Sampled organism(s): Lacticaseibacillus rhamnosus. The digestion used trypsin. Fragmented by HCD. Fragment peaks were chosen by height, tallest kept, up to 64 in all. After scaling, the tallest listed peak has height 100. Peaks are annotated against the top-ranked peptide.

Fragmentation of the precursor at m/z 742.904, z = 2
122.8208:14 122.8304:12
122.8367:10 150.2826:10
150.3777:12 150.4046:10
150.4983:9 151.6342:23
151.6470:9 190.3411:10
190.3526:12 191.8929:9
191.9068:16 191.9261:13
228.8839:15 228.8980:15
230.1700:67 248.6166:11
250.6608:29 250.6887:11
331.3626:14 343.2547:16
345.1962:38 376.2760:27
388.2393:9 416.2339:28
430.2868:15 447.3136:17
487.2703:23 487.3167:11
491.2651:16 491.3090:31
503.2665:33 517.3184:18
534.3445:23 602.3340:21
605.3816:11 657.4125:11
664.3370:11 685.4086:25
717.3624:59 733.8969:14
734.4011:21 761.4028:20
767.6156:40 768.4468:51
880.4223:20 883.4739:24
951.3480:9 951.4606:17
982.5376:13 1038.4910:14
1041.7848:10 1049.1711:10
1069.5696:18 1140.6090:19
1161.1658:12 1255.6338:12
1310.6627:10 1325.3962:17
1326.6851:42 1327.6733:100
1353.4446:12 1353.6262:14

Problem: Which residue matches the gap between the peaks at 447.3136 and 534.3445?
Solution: The distance between the peaks is 87.0309, which fits the residue mass of serine (S), 87.0320.

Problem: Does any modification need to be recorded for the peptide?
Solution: Yes. Modification entry: a TMT 6/10/11-plex tag on the N-terminus, deamidation on N1 and a TMT 6/10/11-plex tag on K10.

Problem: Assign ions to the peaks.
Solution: 376.2760 is y(1) | 447.3136 is y(2) | 534.3445 is y(3) | 605.3816 is y(4) | 768.4468 is y(5) | 883.4739 is y(6) | 982.5376 is y(7) | 1069.5696 is y(8) | 1140.6090 is y(9) | 345.1962 is b(1) | 416.2339 is b(2) | 503.2665 is b(3) | 602.3340 is b(4) | 717.3624 is b(5) | 880.4223 is b(6) | 951.4606 is b(7) | 1038.4910 is b(8) | 430.2868 is y(2)-NH3 | 517.3184 is y(3)-NH3 | 388.2393 is a(2) | 733.8969 is prec-H2O 2+ | 230.1700 is cleaved tag | 734.4011 is prec-H2O 2+ 13C

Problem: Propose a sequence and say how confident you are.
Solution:
  (+229.16)-N(+0.98)ASVDYASAK(+229.16) (confidence 99%)

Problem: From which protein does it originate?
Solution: Oligopeptide ABC transporter substrate-binding protein (BWR10_07800, A0AAX0K2J9), residues 571 to 580 (shared; other genes: 2).

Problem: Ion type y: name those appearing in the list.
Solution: y1, y2, y3, y4, y5, y6, y7, y8 and y9.

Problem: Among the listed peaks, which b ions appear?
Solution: b1, b2, b3, b4, b5, b6, b7 and b8.